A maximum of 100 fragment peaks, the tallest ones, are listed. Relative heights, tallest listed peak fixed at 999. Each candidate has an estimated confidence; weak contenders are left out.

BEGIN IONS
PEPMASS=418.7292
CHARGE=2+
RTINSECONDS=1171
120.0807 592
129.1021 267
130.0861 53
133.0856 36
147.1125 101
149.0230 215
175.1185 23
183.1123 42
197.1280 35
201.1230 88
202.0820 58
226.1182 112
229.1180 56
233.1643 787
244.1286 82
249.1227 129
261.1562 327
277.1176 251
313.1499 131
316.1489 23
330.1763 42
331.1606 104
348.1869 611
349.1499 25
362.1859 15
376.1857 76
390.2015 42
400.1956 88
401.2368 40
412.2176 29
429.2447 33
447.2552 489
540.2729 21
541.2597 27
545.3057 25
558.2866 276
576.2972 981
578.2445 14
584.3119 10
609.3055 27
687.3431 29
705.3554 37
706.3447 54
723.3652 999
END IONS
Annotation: 147.1125 (y(1)); 348.1869 (y(3)); 447.2552 (y(4)); 723.3652 (y(6)); 362.1859 (y(6)^2); 261.1562 (b(2)); 390.2015 (b(3)); 576.2972 (b(5)); 129.1021 (y(1)-18); 130.0861 (y(1)-17); 244.1286 (y(2)-17); 330.1763 (y(3)-18); 331.1606 (y(3)-17); 429.2447 (y(4)-18); 705.3554 (y(6)-18); 706.3447 (y(6)-17); 558.2866 (b(5)-18); 233.1643 (a(2)); 201.1230 (internal-EV-28); 202.0820 (internal-SN); 229.1180 (internal-EV); 249.1227 (internal-FE-28); 277.1176 (internal-FE); 316.1489 (internal-EVS); 376.1857 (internal-FEV); 120.0807 (immonium F)
Ranking:
- IFEVSNK (0.99)
PTMs: none | Molecular formula: C38H61N9O12 | Precursor error: -0.1 ppm | Intensity explained: 88% | Cleavages seen: 6 of 6 | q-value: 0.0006 | Precursor neutral mass: 835.444 Da | Order taken from the database: none

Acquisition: The sample was sourced from Spironucleus salmonicida. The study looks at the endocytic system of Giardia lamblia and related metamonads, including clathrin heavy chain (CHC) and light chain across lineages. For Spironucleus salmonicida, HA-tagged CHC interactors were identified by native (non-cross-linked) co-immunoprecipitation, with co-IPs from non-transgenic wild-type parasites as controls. Conditions of this sample: extract: native anti-HA co-immunoprecipitation eluate. The enzyme used for digestion was trypsin. These spectra were measured on Orbitrap Fusion Lumos.